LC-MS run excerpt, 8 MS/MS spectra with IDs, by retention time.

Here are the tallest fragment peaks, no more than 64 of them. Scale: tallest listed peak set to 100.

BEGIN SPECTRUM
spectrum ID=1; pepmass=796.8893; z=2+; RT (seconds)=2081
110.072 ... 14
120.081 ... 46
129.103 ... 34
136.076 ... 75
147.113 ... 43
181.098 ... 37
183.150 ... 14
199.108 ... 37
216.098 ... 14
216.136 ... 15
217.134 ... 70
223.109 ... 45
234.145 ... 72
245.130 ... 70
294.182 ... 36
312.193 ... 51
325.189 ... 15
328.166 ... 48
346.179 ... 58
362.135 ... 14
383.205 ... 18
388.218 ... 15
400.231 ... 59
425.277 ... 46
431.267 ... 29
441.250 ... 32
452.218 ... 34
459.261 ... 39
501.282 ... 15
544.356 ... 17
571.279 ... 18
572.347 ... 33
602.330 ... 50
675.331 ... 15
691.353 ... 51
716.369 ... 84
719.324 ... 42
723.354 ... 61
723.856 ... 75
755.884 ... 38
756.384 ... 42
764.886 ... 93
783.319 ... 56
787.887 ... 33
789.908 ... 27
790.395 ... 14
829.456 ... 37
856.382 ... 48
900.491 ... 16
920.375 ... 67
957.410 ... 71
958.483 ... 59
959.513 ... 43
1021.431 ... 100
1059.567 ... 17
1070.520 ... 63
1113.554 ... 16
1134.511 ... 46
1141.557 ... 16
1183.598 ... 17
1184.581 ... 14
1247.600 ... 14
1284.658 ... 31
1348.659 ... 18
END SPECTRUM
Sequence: FPTLLTHSEDM[Oxidation]ASK
Confidence: very strong
Annotation: y1 = 147.11, y2 = 234.15, y4 = 452.22, y7 = 783.32, y8 = 920.38, y9 = 1021.43, y10 = 1134.51, y11 = 1247.60, y12 = 1348.66, y13^2+ = 723.35, b2 = 245.13, b3 = 346.18, b4 = 459.26, b5 = 572.35, b10 = 1141.56, b10^2+ = 571.28, y1-18 = 129.10, y2-18 = 216.14, y4-64 = 388.22, y7-64 = 719.32, y8-64 = 856.38, y10-64 = 1070.52, y11-64 = 1183.60, y13-64^2+ = 691.35, b3-18 = 328.17, b4-18 = 441.25, a2 = 217.13, a4 = 431.27, a10 = 1113.55, precursor-64^2+ = 764.89, precursor-18^2+ = 787.89, internal-PTL-18 = 294.18, internal-PTL = 312.19, internal-PTLL = 425.28, imm. H = 110.07, imm. F = 120.08, y13^2+ iso1 = 723.86

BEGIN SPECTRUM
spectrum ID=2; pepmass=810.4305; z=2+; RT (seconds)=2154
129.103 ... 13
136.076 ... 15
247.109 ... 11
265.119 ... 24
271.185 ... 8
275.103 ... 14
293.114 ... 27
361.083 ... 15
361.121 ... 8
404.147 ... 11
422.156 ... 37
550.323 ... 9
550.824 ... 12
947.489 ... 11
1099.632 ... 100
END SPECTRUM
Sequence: EYEVPYQRPPLTK
Confidence: strong
Annotation: y9 = 1099.63, y9^2+ = 550.32, b2 = 293.11, b3 = 422.16, y1-18 = 129.10, b2-18 = 275.10, b3-18 = 404.15, a2 = 265.12, imm. Y = 136.08, y9^2+ iso1 = 550.82

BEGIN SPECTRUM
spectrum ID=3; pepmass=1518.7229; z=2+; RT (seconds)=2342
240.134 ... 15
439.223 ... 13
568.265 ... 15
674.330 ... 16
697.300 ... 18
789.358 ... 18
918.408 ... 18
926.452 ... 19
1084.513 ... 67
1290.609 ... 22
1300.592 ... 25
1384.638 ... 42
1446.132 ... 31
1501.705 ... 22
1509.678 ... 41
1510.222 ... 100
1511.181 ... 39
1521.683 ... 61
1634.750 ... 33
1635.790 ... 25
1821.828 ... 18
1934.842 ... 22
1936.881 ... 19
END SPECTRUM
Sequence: TVEEKSDEAINWLHANDSATKEEYEK
Confidence: strong
Annotation: y3 = 439.22, y4 = 568.27, y5 = 697.30, y7 = 926.45, y9 = 1084.51, y12 = 1384.64, y13 = 1521.68, y14 = 1634.75, b6 = 674.33, b7 = 789.36, b8 = 918.41, b14-17 = 1635.79, b23-18^2+ = 1290.61, precursor-18^2+ = 1509.68, precursor-17^2+ = 1510.22

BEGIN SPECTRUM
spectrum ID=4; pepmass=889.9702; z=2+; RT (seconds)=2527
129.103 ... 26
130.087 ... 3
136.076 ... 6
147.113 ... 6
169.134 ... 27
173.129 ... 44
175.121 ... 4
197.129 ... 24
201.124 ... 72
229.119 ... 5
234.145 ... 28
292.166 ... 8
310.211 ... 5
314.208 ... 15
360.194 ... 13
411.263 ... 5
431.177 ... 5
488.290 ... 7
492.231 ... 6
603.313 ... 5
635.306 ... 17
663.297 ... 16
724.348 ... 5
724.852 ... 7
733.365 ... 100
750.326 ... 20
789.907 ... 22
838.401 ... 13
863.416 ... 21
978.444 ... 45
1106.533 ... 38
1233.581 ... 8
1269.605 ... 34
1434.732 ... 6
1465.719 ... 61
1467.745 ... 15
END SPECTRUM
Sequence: SLLPVYKDLSGNEESK
Confidence: very strong
Annotation: y1 = 147.11, y2 = 234.15, y4 = 492.23, y6 = 663.30, y7 = 750.33, y8 = 863.42, y9 = 978.44, y10 = 1106.53, y11 = 1269.61, y11^2+ = 635.31, y13 = 1465.72, y13^2+ = 733.37, y14^2+ = 789.91, b2 = 201.12, b3 = 314.21, b4 = 411.26, y1-18 = 129.10, y1-17 = 130.09, y13-17^2+ = 724.85, a2 = 173.13, internal-PV-28 = 169.13, internal-PV = 197.13, internal-DL = 229.12, internal-YK = 292.17, internal-LPV = 310.21, internal-PVY = 360.19, internal-PVYK = 488.29, internal-PVYKD = 603.31, imm. Y = 136.08

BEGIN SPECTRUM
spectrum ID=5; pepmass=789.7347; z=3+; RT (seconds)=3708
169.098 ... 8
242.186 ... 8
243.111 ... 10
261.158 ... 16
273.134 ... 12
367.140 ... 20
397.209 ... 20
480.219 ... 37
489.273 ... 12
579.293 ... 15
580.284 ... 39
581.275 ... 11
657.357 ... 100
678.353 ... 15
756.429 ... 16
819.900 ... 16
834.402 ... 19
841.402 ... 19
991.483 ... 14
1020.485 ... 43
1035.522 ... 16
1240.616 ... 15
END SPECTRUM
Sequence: NDHIVTINQWNEFVPALDNK
Confidence: strong
Annotation: y2 = 261.16, y4 = 489.27, y6 = 657.36, y7 = 756.43, b3 = 367.14, b4 = 480.22, b5 = 579.29, b7^2+ = 397.21, b9 = 1035.52, internal-PA = 169.10, internal-NQ = 243.11

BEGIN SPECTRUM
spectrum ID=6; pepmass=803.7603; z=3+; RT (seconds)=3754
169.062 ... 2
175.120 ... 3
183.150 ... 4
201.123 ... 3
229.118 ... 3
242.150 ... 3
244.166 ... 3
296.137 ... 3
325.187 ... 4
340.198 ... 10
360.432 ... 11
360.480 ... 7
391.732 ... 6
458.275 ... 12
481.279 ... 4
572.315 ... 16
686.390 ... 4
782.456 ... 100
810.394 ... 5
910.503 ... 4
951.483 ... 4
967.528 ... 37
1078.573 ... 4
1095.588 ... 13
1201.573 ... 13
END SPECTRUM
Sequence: GPNVLAEEYLDIQGQPINPSVR
Confidence: strong
Annotation: y1 = 175.12, y4 = 458.28, y5 = 572.32, y7 = 782.46, y7^2+ = 391.73, y8 = 910.50, y9 = 967.53, y10 = 1095.59, b5 = 481.28, b8 = 810.39, b11 = 1201.57, y10-17 = 1078.57, internal-LD-28 = 201.12, internal-LD = 229.12, internal-IQ = 242.15, internal-PIN = 325.19

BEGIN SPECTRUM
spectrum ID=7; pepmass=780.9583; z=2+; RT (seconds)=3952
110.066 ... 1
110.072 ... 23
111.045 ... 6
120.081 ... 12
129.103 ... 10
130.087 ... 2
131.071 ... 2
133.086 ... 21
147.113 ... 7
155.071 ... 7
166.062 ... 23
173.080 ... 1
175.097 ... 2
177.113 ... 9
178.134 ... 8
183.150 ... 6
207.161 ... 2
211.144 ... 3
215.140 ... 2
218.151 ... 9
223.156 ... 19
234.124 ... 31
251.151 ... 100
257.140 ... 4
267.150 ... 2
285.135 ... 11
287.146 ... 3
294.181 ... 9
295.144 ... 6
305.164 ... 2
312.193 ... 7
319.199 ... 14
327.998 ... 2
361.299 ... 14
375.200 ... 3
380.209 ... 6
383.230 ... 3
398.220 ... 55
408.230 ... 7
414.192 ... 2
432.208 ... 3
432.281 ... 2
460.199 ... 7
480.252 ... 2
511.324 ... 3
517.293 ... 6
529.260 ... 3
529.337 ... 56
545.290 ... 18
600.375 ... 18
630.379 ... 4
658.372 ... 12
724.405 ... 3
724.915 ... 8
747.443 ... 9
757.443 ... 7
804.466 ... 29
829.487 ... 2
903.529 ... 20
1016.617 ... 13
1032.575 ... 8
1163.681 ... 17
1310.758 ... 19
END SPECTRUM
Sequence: LHFFLVGFAPLTAK
Confidence: very strong
Annotation: y1 = 147.11, y2 = 218.15, y3 = 319.20, y4 = 432.28, y5 = 529.34, y6 = 600.38, y7 = 747.44, y8 = 804.47, y9 = 903.53, y10 = 1016.62, y11 = 1163.68, y12 = 1310.76, y13^2+ = 724.41, b2 = 251.15, b3 = 398.22, b4 = 545.29, b5 = 658.37, b6 = 757.44, b9 = 1032.58, y1-18 = 129.10, y1-17 = 130.09, y5-18 = 511.32, b3-18 = 380.21, a2 = 223.16, a4 = 517.29, a5 = 630.38, internal-PL-28 = 183.15, internal-PL = 211.14, internal-LT = 215.14, internal-HF-28 = 257.14, internal-FF-28 = 267.15, internal-HF = 285.14, internal-PLT-18 = 294.18, internal-FF = 295.14, internal-PLT = 312.19, internal-APLT = 383.23, internal-FFL = 408.23, internal-HFF = 432.21, imm. H = 110.07, imm. F = 120.08

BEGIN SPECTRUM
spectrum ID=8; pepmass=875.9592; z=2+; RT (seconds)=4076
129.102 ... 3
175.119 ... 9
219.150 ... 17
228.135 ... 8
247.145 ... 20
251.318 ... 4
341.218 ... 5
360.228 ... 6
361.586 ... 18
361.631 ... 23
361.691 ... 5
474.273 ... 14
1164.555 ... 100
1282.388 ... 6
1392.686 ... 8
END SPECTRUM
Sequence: FVLNIPAEELSSFER
Confidence: strong
Annotation: y1 = 175.12, y10 = 1164.56, b2 = 247.15, b3 = 360.23, b4 = 474.27, a2 = 219.15, internal-LN = 228.14, internal-LNI = 341.22

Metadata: Organism: Dictyostelium discoideum. Peptides were produced with trypsin as the protease. Acquisition: HCD on Q Exactive.